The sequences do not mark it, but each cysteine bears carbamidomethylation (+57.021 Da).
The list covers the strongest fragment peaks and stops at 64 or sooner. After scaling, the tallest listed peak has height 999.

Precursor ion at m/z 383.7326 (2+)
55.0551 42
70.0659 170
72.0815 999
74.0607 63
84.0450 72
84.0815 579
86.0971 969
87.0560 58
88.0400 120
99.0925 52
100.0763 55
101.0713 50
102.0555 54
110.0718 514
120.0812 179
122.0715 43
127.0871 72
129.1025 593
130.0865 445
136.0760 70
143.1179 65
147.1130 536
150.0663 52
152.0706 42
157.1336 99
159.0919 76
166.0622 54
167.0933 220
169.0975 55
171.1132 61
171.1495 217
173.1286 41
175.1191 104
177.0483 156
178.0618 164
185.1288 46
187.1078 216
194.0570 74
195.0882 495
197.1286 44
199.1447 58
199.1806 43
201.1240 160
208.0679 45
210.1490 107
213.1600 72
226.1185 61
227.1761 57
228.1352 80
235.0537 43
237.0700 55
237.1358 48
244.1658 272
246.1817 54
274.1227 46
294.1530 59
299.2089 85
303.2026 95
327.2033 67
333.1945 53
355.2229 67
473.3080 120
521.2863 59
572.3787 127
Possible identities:
1. GHVGLGVK: confident
Formula: C34H59N11O9 | Monoisotopic mass: 765.4497 Da | Error: +1.2 ppm | Bond coverage: 6 of 7 | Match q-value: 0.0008 | Observed mass: 765.451 Da | Specificity: one end was not made by the enzyme
Explained peaks:
55.0551 42 n/a
70.0659 170 n/a
72.0815 999 V immonium
74.0607 63 n/a
84.0450 72 n/a
84.0815 579 K-NH3 immonium
86.0971 969 L/I immonium
87.0560 58 n/a
88.0400 120 n/a
99.0925 52 n/a
100.0763 55 n/a
101.0713 50 n/a
102.0555 54 n/a
110.0718 514 H immonium
120.0812 179 n/a
122.0715 43 n/a
127.0871 72 n/a
129.1025 593 y1-H2O
130.0865 445 y1-NH3
136.0760 70 n/a
143.1179 65 internal-GL-CO
147.1130 536 y1
150.0663 52 n/a
152.0706 42 n/a
157.1336 99 n/a
159.0919 76 n/a
166.0622 54 n/a
167.0933 220 a2
169.0975 55 n/a
171.1132 61 internal-GL
171.1495 217 n/a
173.1286 41 n/a
175.1191 104 n/a
177.0483 156 n/a
178.0618 164 n/a
185.1288 46 n/a
187.1078 216 n/a
194.0570 74 n/a
195.0882 495 b2
197.1286 44 n/a
199.1447 58 n/a
199.1806 43 n/a
201.1240 160 n/a
208.0679 45 n/a
210.1490 107 n/a
213.1600 72 n/a
226.1185 61 n/a
227.1761 57 n/a
228.1352 80 internal-GLG
235.0537 43 n/a
237.0700 55 n/a
237.1358 48 internal-HV
244.1658 272 n/a
246.1817 54 y2
274.1227 46 n/a
294.1530 59 b3
299.2089 85 n/a
303.2026 95 y3
327.2033 67 internal-VGLG
333.1945 53 n/a
355.2229 67 y7²⁺
473.3080 120 y5
521.2863 59 b6
572.3787 127 y6

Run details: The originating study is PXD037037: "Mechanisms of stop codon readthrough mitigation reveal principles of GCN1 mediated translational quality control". The study covers Caenorhabditis elegans and Homo sapiens. The proteins were cleaved with trypsin. Recorded with HCD fragmentation (instrument: Q Exactive HF).